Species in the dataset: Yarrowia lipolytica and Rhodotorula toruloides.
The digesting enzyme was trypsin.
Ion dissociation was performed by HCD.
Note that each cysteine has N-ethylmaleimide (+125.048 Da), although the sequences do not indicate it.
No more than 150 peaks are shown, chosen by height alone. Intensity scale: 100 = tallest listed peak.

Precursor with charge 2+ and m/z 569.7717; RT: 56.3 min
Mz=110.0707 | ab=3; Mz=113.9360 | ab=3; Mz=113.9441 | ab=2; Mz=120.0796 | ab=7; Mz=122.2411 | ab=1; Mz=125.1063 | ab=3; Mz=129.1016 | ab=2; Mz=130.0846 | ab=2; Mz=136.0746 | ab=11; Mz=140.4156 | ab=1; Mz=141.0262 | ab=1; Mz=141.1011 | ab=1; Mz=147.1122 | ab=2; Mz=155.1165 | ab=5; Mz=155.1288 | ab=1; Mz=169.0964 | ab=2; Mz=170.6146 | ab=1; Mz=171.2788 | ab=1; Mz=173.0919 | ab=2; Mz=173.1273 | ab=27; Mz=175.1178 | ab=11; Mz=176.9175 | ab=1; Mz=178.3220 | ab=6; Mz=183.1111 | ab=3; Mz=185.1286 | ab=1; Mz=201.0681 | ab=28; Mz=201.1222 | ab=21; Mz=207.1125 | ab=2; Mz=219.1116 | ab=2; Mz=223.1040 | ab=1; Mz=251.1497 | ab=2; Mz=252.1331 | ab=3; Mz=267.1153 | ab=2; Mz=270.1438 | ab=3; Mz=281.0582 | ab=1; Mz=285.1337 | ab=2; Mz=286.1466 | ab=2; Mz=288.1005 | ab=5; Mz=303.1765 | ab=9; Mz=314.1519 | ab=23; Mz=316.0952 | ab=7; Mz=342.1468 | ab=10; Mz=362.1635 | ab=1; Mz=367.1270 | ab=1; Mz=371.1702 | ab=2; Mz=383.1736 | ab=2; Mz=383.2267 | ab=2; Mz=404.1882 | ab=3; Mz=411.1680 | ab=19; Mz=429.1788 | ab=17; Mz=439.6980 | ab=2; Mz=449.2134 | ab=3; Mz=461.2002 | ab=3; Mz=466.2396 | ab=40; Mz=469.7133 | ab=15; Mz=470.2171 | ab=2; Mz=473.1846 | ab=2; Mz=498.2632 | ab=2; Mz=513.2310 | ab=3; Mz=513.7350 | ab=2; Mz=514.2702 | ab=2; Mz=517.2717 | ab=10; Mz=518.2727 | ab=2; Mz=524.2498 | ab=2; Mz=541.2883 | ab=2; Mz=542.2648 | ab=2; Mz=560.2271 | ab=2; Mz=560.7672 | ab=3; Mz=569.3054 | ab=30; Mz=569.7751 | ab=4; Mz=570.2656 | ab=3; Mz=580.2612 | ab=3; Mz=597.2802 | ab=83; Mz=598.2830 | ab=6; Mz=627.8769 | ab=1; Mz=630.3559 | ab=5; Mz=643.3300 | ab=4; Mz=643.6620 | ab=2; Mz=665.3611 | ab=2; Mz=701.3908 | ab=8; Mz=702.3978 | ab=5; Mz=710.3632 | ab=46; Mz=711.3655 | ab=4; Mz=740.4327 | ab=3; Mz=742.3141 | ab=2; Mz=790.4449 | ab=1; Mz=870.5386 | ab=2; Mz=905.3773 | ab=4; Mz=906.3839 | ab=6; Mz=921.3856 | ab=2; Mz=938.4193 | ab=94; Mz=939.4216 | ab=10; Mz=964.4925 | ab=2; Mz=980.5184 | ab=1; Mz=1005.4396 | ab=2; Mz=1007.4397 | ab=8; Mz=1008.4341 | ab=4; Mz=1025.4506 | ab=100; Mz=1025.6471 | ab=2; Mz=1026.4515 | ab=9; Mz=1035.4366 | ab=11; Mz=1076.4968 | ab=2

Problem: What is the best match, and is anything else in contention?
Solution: LSCLMYQR (99%)

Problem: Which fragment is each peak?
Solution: 175.1178 -> y1+; 303.1765 -> y2+; 466.2396 -> y3+; 597.2802 -> y4+; 710.3632 -> y5+; 938.4193 -> y6+; 469.7133 -> y6++; 1025.4506 -> y7+; 513.2310 -> y7++; 201.1222 -> b2+; 429.1788 -> b3+; 542.2648 -> b4+; 286.1466 -> y2-NH3+; 449.2134 -> y3-NH3+; 921.3856 -> y6-NH3+; 461.2002 -> y6-NH3++; 1007.4397 -> y7-H2O+; 183.1111 -> b2-H2O+; 411.1680 -> b3-H2O+; 524.2498 -> b4-H2O+; 173.1273 -> a2+; 514.2702 -> a4+; 560.7672 -> parent-H2O++; 569.7751 -> parent++; 288.1005 -> internal SC-CO; 314.1519 -> internal CL-CO; 316.0952 -> internal SC; 342.1468 -> internal CL; 473.1846 -> internal CLM; 136.0746 -> immonium Y; 470.2171 -> y6++ iso1; 513.7350 -> y7++ iso1; 598.2830 -> y4+ iso1; 711.3655 -> y5+ iso1; 939.4216 -> y6+ iso1; 1008.4341 -> y7-H2O+ iso1; 1026.4515 -> y7+ iso1

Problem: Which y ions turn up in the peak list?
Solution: y1, y2, y3, y4, y5, y6 and y7.

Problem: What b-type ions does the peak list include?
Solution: b2, b3 and b4.

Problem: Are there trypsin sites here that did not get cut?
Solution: None.

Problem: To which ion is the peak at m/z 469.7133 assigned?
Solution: The ion observed at m/z 469.7133 is y6++. It represents the last 6 residues (CLMYQR), charge 2+.